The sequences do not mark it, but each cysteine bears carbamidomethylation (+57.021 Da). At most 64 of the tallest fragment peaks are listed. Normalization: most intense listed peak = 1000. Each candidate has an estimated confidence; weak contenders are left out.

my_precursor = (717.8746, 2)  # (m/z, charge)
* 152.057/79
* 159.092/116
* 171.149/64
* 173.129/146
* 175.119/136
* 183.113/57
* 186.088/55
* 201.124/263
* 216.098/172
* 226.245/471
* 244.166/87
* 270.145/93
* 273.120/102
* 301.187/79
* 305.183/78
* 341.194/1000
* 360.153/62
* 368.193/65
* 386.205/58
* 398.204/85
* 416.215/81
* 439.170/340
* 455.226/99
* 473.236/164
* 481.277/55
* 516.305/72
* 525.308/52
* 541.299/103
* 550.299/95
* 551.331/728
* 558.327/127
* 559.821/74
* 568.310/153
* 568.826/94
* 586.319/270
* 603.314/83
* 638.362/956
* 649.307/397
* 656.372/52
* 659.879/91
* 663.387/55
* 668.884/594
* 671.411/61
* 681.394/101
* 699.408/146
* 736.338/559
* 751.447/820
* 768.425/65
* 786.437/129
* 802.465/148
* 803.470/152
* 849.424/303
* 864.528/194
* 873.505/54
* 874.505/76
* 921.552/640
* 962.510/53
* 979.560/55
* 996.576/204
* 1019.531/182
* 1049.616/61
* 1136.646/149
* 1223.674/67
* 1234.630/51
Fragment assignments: y_3-H3PO4 at 341.19, y_6-H3PO4 at 638.36, y_7-H3PO4 at 751.45, y_5-H3PO4 at 551.33, y_9-H3PO4 at 921.55, precursor-H3PO4²⁺ at 668.88, y_6 at 736.34, y_5 at 649.31, y_3 at 439.17, y_7 at 849.42, b_6 at 586.32, b_2 at 201.12, b_10 at 996.58, y_8-H3PO4 at 864.53, y_9 at 1019.53, internal SQ at 216.10, b_5 at 473.24, b_6-H2O at 568.31, y_11-H3PO4 at 1136.65, a_2 at 173.13, b_7 at 699.41, y_1 at 175.12, b_8 at 786.44, a_6 at 558.33, internal SQG at 273.12, b_7-H2O at 681.39, b_5-H2O at 455.23, y_11-H3PO4²⁺ at 568.83, b_3-H2O at 270.15, b_4-H2O at 398.20, b_4 at 416.22, y_12-H3PO4 at 1223.67, b_8-H2O at 768.43, internal SSQG at 360.15, y_10-H3PO4 at 1049.62, a_7 at 671.41, internal SQGL at 386.21, b_2-H2O at 183.11, internal QG at 186.09, y_8 at 962.51, y_10-H3PO4²⁺ at 525.31, y_11 at 1234.63
Rank 1: LSSQGLLSPIPS[Phospho]R (0.99)
Chemical formula: C59H104N17O22P
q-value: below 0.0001
Neutral mass: 1433.735 Da
Residues the ladder does not order: L1-S2, S3-Q4, P9-I10, P11-S12

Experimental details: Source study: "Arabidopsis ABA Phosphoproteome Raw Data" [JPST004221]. Material from Arabidopsis thaliana was analysed. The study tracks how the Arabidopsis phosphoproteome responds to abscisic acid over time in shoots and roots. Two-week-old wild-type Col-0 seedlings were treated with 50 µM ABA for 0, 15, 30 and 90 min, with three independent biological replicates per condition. Sample details: strain: Col-0; genotype: wild type; material: shoot; treatment: abscisic acid (ABA); dose: 50 µM; time: 90 min; extract: phosphopeptide enrichment (HAMMOC). The peptides come from proteins digested with trypsin. Peptides were fragmented with HCD and the spectra were recorded on Q Exactive.